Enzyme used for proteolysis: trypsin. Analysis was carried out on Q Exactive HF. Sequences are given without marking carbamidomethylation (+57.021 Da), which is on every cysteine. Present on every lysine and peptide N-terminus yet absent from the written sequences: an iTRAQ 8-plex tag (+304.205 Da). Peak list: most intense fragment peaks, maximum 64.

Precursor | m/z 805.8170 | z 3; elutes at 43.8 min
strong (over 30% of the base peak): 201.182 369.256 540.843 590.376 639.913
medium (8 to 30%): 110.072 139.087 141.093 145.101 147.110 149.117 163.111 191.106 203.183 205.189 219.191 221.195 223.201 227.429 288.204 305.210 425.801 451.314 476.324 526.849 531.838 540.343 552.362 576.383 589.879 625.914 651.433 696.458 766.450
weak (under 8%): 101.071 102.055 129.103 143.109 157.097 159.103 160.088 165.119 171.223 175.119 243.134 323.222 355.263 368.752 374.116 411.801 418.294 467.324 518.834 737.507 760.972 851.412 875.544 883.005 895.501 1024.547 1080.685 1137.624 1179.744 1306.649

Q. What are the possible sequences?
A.
1. KITEVVLEEDVTK (prob. 0.99)

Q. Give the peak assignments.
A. 540.843 (b4++), 590.376 (b5++), 369.256 (b1++), 639.913 (b6++), 451.314 (y1+), 552.362 (y2+), 425.801 (b2++), 305.210 (tag ion), 476.324 (b3++), 531.838 (b4-H2O++), 696.458 (b7++), 766.450 (y4+), 651.433 (y3+), 737.507 (b1+), 1024.547 (y6+), 1179.744 (b5+), 467.324 (b3-H2O++), 1137.624 (y7+), 883.005 (b10++), 1080.685 (b4+), 102.055 (immonium E), 895.501 (y5+), 760.972 (b8++), 374.116 (internal EED), 243.134 (internal LE)

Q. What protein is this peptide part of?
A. A kinase-anchoring proteins AKAP-5 and AKAP-12 calmodulin (CaM)-binding domain-containing protein (A0A8C2RUV9), residues 1199 to 1211 (shared; other genes: 3).

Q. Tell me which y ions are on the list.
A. y1, y2, y3, y4, y5, y6 and y7.